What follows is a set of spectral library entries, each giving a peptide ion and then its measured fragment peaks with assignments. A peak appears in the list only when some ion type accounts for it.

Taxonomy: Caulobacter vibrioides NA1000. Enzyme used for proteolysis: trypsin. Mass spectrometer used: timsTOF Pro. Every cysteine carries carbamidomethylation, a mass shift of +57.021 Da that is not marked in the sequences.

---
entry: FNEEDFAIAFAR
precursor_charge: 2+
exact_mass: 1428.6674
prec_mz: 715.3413
productMz: [262.12, 391.16, 393.23, 464.26, 577.34, 618.20, 648.38, 795.45, 910.48, 1021.50, 1168.56]
rel: [250, 862, 345, 552, 735, 204, 999, 721, 520, 246, 503]
ann: ["b2", "b3", "y3", "y4", "y5", "b5-17", "y6", "y7", "y8", "y9-18", "y10"]
How sure: high